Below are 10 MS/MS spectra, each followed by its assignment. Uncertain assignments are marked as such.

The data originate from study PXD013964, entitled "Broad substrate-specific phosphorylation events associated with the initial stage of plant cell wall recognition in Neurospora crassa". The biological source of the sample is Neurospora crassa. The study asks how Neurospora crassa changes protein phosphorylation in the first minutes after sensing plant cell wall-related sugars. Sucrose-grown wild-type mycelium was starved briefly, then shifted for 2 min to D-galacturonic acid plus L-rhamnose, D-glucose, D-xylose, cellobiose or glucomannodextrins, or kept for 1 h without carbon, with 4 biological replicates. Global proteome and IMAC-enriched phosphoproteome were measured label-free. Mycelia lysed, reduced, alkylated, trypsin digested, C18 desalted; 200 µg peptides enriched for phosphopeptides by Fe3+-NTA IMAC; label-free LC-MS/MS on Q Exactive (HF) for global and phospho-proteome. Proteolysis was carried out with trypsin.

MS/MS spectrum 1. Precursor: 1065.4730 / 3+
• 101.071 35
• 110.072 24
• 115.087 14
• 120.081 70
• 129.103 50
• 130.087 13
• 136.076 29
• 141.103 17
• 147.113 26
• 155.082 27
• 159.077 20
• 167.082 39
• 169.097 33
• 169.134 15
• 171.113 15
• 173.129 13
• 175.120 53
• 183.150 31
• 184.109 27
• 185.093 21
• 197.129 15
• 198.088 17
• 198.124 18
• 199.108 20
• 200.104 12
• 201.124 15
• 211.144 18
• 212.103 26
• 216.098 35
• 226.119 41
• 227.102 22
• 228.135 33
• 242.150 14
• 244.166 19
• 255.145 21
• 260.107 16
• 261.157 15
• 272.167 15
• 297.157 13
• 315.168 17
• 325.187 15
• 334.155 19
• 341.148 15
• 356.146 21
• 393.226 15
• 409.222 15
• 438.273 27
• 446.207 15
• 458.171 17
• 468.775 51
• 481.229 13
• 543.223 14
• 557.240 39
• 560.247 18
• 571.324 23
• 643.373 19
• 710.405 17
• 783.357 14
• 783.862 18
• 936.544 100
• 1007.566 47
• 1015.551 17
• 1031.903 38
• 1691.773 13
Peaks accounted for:
| m/z | ion |
|---|---|
| 175.120 | y1 +R |
| 393.226 | y3 +FA |
| 643.373 | y5 +HL |
| 936.544 | y8 +PPV |
| 468.775 | y8^2 |
| 260.107 | b2 +QM |
| 1691.773 | y15-18 |
| 458.171 | b4-17 |
| 557.240 | b5-17 |
| 101.071 | a1 |
| 297.157 | int(TNV-18) |
| 315.168 | int(TNV) |
| 446.207 | int(MTNV) |
| 560.247 | int(PGYGAN) |
| 110.072 | immonium H |
| 120.081 | immonium F |
| 136.076 | immonium Y |
Hits: {"QMTNVLAS(+79.97)PGYGANPSDDEDDPPVHLFAR picked at isotope +1": "30%", "QMTNVLASPGYGANPS(+79.97)DDEDDPPVHLFAR picked at isotope +1": "25%"}

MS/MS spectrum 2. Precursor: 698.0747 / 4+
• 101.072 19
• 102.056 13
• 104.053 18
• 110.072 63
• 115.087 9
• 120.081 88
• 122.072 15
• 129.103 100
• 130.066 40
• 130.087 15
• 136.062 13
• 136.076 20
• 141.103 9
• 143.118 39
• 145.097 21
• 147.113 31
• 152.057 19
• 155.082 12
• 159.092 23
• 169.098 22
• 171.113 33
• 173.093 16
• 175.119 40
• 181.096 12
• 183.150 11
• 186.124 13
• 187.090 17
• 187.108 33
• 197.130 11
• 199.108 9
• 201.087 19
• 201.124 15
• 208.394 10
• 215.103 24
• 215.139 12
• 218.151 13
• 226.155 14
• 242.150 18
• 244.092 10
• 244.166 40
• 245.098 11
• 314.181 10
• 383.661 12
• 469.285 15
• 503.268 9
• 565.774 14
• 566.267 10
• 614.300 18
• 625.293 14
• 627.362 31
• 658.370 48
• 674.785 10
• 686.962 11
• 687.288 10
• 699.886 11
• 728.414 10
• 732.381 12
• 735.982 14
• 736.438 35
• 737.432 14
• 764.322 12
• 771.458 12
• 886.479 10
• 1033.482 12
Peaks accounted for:
| m/z | ion |
|---|---|
| 147.113 | y1 +K |
| 244.166 | y2 +P |
| 736.438 | y8 |
| 383.661 | b6^2 |
| 129.103 | y1-18 |
| 130.087 | y1-17 |
| 226.155 | y2-18 |
| 101.072 | immonium Q |
| 104.053 | immonium M |
| 110.072 | immonium H |
| 159.092 | immonium W |
Hits: {"MMHQHTLSNASSSWS(+79.97)TGKPAVGPAPK picked at isotope +2": "15%", "MMHQHTLSNASSS(+79.97)WSTGKPAVGPAPK picked at isotope +2": "10%", "MMHQHTLSNASSSWST(+79.97)GKPAVGPAPK picked at isotope +2": "10%", "MMHQHTLSNAS(+79.97)SSWSTGKPAVGPAPK picked at isotope +2": "10%"}

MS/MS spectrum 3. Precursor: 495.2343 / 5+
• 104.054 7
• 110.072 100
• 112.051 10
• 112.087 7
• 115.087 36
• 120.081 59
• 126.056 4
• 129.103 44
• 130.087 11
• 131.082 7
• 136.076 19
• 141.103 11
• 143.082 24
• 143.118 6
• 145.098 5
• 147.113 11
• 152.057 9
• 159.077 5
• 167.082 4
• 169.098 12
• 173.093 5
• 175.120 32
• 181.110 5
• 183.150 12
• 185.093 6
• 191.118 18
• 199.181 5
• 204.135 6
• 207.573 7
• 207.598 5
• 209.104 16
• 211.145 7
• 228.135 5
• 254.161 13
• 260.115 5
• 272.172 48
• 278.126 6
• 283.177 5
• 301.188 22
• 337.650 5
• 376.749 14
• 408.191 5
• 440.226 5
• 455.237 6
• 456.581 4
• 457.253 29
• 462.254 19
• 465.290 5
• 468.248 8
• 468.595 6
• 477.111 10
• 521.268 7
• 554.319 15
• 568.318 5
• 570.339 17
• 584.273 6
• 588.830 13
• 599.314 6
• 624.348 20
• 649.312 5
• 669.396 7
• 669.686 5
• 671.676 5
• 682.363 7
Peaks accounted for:
| m/z | ion |
|---|---|
| 175.120 | y1 +R |
| 457.253 | y4 +PAN |
| 570.339 | y5 +L |
| 143.082 | b2 +AA |
| 440.226 | y4-17 |
| 115.087 | a2 |
| 228.135 | int(GIG) |
| 110.072 | immonium H |
| 112.087 | immonium R-17 |
| 120.081 | immonium F |
Hits: {"AAAFGIGRPSSHDES(+79.97)THVLPANR picked at isotope +2": "20%", "AAAFGIGRPSS(+79.97)HDESTHVLPANR picked at isotope +2": "15%", "AAAFGIGRPS(+79.97)SHDESTHVLPANR picked at isotope +2": "10%", "AAAFGIGRPSSHDEST(+79.97)HVLPANR picked at isotope +2": "10%"}

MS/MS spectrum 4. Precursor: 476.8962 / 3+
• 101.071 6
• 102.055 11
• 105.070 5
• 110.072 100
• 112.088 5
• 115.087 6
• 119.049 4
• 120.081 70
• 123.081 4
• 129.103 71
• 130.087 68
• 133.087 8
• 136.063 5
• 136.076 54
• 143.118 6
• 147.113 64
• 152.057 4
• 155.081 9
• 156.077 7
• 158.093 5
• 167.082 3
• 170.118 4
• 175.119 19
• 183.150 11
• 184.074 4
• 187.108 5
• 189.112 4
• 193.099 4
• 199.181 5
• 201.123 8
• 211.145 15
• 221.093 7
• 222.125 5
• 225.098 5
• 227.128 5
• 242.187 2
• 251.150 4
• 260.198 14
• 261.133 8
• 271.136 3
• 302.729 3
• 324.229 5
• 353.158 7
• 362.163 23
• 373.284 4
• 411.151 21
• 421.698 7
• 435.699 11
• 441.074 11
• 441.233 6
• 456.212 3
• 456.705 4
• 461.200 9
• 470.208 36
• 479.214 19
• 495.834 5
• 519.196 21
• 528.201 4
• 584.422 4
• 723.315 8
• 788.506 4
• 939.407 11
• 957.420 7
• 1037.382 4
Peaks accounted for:
| m/z | ion |
|---|---|
| 147.113 | y1 +K |
| 260.198 | y2 +L |
| 373.284 | y3 +L |
| 225.098 | b2 +HS |
| 411.151 | b7^2 |
| 528.201 | b9^2 +FS |
| 129.103 | y1-18 |
| 130.087 | y1-17 |
| 242.187 | y2-18 |
| 261.133 | b5-98^2 |
| 723.315 | b7-98 |
| 362.163 | b7-98^2 |
| 435.699 | b8-98^2 |
| 957.420 | b9-98 |
| 1037.382 | b9-18 |
| 479.214 | b9-98^2 |
| 519.196 | b9-18^2 |
| 201.123 | int(SL) |
| 110.072 | immonium H |
| 112.088 | immonium R-17 |
| 120.081 | immonium F |
Hits: {"HSRAS(+79.97)SDFSLLK picked at isotope +1": "75%", "HSRASS(+79.97)DFSLLK picked at isotope +1": "10%", "HS(+79.97)RASSDFSLLK picked at isotope +1": "5%"}

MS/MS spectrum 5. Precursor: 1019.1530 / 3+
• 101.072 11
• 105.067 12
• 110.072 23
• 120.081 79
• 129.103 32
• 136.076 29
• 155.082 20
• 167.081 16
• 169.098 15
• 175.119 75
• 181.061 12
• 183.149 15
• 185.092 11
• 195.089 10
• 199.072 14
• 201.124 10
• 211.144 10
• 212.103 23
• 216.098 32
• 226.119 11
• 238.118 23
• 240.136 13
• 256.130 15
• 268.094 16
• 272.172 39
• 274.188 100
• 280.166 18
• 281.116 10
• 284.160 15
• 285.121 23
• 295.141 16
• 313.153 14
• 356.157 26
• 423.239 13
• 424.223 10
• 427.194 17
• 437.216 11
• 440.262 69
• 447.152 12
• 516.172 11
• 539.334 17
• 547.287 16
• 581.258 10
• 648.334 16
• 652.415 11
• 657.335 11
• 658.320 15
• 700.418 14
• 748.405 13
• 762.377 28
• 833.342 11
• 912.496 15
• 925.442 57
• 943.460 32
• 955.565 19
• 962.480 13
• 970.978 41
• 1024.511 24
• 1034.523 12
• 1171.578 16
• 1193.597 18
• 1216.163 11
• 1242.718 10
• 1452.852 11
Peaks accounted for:
| m/z | ion |
|---|---|
| 175.119 | y1 +R |
| 440.262 | y4 +PPA |
| 539.334 | y5 +V |
| 652.415 | y6 +L |
| 955.565 | y9 +TTT |
| 1242.718 | y12 +TSV |
| 1452.852 | y14 +PI |
| 216.098 | b2 +SQ |
| 423.239 | y4-17 |
| 1216.163 | y23-98^2 |
| 199.072 | b2-17 |
| 285.121 | b3-98 |
| 356.157 | b4-98 |
| 427.194 | b5-98 |
| 101.072 | immonium Q |
| 120.081 | immonium F |
| 136.076 | immonium Y |
Hits: {"SQS(+79.97)AATTYSGPRFS(+79.97)PITSVTTTLVPPAR picked at isotope +2": "50%", "SQS(+79.97)AATTYS(+79.97)GPRFSPITSVTTTLVPPAR picked at isotope +2": "15%", "SQS(+79.97)AATT(+79.97)YSGPRFSPITSVTTTLVPPAR picked at isotope +2": "5%"}

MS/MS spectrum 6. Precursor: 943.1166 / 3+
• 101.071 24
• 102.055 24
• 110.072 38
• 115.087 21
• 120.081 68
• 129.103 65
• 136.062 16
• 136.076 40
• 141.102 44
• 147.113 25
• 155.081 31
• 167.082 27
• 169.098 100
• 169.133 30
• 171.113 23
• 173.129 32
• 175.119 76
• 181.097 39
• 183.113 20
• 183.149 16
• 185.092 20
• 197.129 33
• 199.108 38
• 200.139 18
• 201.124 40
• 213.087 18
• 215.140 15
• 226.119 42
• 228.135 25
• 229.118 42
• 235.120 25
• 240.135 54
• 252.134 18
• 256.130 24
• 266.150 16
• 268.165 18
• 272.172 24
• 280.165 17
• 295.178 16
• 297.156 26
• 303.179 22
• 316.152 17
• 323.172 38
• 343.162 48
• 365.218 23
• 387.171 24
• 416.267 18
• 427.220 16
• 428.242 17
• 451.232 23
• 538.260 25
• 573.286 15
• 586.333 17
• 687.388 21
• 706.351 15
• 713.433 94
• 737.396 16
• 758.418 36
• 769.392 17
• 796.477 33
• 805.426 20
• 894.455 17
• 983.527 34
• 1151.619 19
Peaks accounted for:
| m/z | ion |
|---|---|
| 175.119 | y1 +R |
| 303.179 | y2 +Q |
| 416.267 | y3 +I |
| 713.433 | y6 +PSL |
| 894.455 | y7 +T(+79.97) |
| 229.118 | b2 +VE |
| 343.162 | b3 +N |
| 796.477 | y7-98 |
| 201.124 | a2 |
| 316.152 | int(VES) |
| 427.220 | int(EPTV) |
| 101.071 | immonium Q |
| 102.055 | immonium E |
| 136.076 | immonium Y |
Hits: {"VENIDYIEEPTVESGGSLT(+79.97)PSLIQR picked at isotope +1": "75%"}

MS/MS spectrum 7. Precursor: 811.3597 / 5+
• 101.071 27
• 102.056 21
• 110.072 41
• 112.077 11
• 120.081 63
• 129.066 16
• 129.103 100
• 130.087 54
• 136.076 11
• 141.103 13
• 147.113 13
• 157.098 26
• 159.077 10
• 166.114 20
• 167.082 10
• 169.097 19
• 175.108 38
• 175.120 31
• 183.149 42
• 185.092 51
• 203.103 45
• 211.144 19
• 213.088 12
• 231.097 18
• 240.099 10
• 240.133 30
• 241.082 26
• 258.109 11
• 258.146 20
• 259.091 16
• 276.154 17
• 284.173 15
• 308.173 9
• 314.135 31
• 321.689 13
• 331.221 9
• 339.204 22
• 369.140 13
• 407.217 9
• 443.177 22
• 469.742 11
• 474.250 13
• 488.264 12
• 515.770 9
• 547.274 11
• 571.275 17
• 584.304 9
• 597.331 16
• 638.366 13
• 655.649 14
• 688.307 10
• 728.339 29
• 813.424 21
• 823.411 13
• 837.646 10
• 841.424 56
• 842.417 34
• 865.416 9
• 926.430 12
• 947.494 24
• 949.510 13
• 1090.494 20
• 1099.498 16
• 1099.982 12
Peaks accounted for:
| m/z | ion |
|---|---|
| 147.113 | y1 +K |
| 276.154 | y2 +E |
| 547.274 | y5 +AAE |
| 203.103 | b2 +TT |
| 926.430 | b24^3 |
| 129.103 | y1-18 |
| 130.087 | y1-17 |
| 258.146 | y2-18 |
| 1099.498 | y20-98^2 |
| 185.092 | b2-18 |
| 314.135 | b3-18 |
| 443.177 | b4-18 |
| 175.108 | a2 |
| 571.275 | int(PSEEK) |
| 101.071 | immonium Q |
| 102.056 | immonium E |
| 110.072 | immonium H |
Hits: {"TTEEQPSEEKPLEEKPAEEETVHEDTSS(+79.97)EKAAEEK picked at isotope +2": "15%", "TTEEQPSEEKPLEEKPAEEETVHEDTS(+79.97)SEKAAEEK picked at isotope +2": "15%", "TTEEQPSEEKPLEEKPAEEET(+79.97)VHEDTSSEKAAEEK picked at isotope +2": "10%", "TTEEQPSEEKPLEEKPAEEETVHEDT(+79.97)SSEKAAEEK picked at isotope +2": "10%"}

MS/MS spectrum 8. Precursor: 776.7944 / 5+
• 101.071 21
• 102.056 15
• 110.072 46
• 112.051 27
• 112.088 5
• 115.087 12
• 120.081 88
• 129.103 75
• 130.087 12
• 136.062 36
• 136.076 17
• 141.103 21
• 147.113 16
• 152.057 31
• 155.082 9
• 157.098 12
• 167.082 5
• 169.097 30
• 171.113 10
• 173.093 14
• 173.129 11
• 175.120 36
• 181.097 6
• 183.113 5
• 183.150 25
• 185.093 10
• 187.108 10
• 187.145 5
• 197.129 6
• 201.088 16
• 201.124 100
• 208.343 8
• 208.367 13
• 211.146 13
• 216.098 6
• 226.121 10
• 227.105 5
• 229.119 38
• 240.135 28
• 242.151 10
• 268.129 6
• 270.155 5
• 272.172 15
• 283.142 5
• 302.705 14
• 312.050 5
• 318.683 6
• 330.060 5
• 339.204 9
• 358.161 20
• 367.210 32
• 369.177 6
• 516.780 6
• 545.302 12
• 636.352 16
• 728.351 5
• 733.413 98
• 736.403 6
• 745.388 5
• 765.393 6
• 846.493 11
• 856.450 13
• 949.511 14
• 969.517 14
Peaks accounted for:
| m/z | ion |
|---|---|
| 175.120 | y1 +R |
| 270.155 | y4^2 +HVQ |
| 636.352 | y5 +P |
| 318.683 | y5^2 |
| 733.413 | y6 +P |
| 367.210 | y6^2 |
| 846.493 | y7 +I |
| 229.119 | b2 +DI |
| 358.161 | b3 +E |
| 201.124 | a2 |
| 240.135 | int(PAA) |
| 369.177 | int(PAAE) |
| 101.071 | immonium Q |
| 102.056 | immonium E |
| 110.072 | immonium H |
| 112.088 | immonium R-17 |
Hits: {"DIEVQKSPS(+79.97)PAAELDVTEIQHLHSSQIIPPHVQR picked at isotope +1": "30%", "DIEVQKS(+79.97)PSPAAELDVTEIQHLHSSQIIPPHVQR picked at isotope +1": "25%"}

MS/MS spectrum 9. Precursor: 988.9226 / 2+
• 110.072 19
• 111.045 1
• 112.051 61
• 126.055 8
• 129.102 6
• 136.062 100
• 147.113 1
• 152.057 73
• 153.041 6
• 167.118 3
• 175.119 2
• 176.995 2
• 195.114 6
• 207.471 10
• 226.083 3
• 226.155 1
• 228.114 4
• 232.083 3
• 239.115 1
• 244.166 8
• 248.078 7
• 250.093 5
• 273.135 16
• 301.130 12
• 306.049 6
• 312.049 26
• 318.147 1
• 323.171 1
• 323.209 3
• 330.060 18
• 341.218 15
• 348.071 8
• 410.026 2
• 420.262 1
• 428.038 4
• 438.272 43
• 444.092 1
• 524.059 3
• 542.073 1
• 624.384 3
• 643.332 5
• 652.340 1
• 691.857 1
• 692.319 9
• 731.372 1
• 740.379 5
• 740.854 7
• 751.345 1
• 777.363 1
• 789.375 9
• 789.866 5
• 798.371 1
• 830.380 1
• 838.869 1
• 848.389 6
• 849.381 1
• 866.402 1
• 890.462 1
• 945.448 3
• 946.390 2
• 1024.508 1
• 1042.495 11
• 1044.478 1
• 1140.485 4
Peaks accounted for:
| m/z | ion |
|---|---|
| 147.113 | y1 +K |
| 244.166 | y2 +P |
| 341.218 | y3 +P |
| 438.272 | y4 +P |
| 777.363 | y7 +SAT(+79.97) |
| 301.130 | b2 +HY |
| 129.102 | y1-18 |
| 226.155 | y2-18 |
| 323.209 | y3-18 |
| 420.262 | y4-18 |
| 692.319 | y14-98^2 |
| 789.375 | y16-98^2 |
| 273.135 | a2 |
| 323.171 | int(PPQ) |
| 110.072 | immonium H |
Hits: {"HYPPPPQS(+79.97)AGSSAT(+79.97)PPPK picked at isotope +1": "50%", "HYPPPPQSAGS(+79.97)SAT(+79.97)PPPK picked at isotope +1": "15%", "HYPPPPQS(+79.97)AGSS(+79.97)ATPPPK picked at isotope +1": "10%", "HYPPPPQSAGSS(+79.97)AT(+79.97)PPPK picked at isotope +1": "5%"}

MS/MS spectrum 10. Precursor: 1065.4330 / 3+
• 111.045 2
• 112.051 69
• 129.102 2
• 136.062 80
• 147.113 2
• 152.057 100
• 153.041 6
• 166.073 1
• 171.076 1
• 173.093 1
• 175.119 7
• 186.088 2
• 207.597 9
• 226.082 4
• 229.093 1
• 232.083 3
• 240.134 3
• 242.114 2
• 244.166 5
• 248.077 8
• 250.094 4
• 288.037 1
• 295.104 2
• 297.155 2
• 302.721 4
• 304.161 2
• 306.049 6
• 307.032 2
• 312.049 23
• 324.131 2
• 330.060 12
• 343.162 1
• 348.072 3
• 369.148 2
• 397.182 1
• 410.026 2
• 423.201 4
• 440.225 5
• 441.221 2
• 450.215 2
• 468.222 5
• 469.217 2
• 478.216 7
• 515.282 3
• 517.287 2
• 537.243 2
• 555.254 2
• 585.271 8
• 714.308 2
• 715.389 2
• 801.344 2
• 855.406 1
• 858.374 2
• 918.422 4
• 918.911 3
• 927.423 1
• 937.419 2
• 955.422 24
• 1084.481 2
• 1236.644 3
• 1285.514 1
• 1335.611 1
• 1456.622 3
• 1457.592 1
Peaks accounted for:
| m/z | ion |
|---|---|
| 175.119 | y1 +R |
| 304.161 | y2 +E |
| 441.221 | y3 +H |
| 585.271 | y5 +GS |
| 714.308 | y6 +E |
| 801.344 | y7 +S |
| 858.374 | y8 +G |
| 955.422 | y9 +P |
| 478.216 | y9^2 |
| 1084.481 | y10 +E |
| 1456.622 | y15 |
| 186.088 | b3 +AGG |
| 937.419 | y9-18 |
| 469.217 | y9-18^2 |
| 369.148 | b6-98 |
| 468.222 | b7-98 |
| 555.254 | b8-98 |
| 855.406 | b12-98 |
Hits: {"AGGGGS(+79.97)VSGSGVGGPGSAAGGGDGGGSNEPGSEGSHER picked at isotope +2": "35%", "AGGGGSVSGS(+79.97)GVGGPGSAAGGGDGGGSNEPGSEGSHER picked at isotope +2": "20%", "AGGGGSVS(+79.97)GSGVGGPGSAAGGGDGGGSNEPGSEGSHER picked at isotope +2": "15%", "AGGGGSVSGSGVGGPGS(+79.97)AAGGGDGGGSNEPGSEGSHER picked at isotope +2": "15%"}